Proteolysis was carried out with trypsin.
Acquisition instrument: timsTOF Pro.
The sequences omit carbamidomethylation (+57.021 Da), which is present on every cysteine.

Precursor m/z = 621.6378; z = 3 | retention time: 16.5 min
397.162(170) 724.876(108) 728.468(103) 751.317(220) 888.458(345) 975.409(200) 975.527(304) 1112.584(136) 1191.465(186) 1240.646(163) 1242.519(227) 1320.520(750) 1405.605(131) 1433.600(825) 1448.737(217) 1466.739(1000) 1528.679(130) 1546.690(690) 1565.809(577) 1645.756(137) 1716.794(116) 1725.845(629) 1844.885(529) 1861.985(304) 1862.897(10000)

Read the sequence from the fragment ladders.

For precursor m/z 621.6378 and charge 3+: neutral mass 1861.892 Da.

The y ions, taken from the C-terminus, build up from water plus a proton (19.018):
y 728.468: +709.450 = a stretch that the mass alone does not identify
y 975.527: +247.059 = possibly C(+57.02) + S
y 1112.584: +137.057 = H
y 1240.646: +128.062 = possibly Q, or A + G
y 1466.739: +226.093 = possibly E + P
y 1565.809: +99.070 = V
y 1725.845: +160.036 = C(+57.02)
Step from the last y ion to MH+: 137.05 = H

b series from the N-terminal end, starting value H+ (1.007):
b 397.162: +396.155 = a stretch that the mass alone does not identify
b 751.317: +354.155 = a stretch that the mass alone does not identify
b 975.409: +224.092 = possibly H + S
b 1320.520: +345.111 = a stretch that the mass alone does not identify
b 1433.600: +113.080 = L/I
b 1546.690: +113.090 = L/I
b 1645.756: +99.066 = V
b 1716.794: +71.038 = A
Between the last b ion and the whole peptide (MH+ - H2O): 128.09 = K

Joining the ladders at b 975.409 and y 975.527: 87.03 = S
Joining the ladders at b 975.409 and y 728.468: 160.03 = C(+57.02)
Joining the ladders at b 1320.520 and y 728.468: 185.08 = possibly A + N, or G + Q

From these steps alone: HCV[gap 226.093][gap 128.062]HSC[gap 185.08]LLVAK. L = Leu or Ile.

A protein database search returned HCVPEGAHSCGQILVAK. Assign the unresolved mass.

226.093 Da is PE, whose residues add up to 226.095.
128.062 Da is GA, whose residues add up to 128.059.
185.08 Da is GQ, whose residues add up to 185.080.
Total: 1861.893 Da calculated, 1861.892 Da from the precursor.

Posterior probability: 99%
Matched peaks: 397.162 b(3); 728.468 y(7); 751.317 b(7); 975.409 b(9); 975.527 y(9); 1112.584 y(10); 1240.646 y(12); 1320.520 b(12); 1405.605 a(13); 1433.600 b(13); 1448.737 y(14)-H2O; 1466.739 y(14); 1528.679 b(14)-H2O; 1546.690 b(14); 1565.809 y(15); 1645.756 b(15); 1716.794 b(16); 1725.845 y(16); 1862.897 prec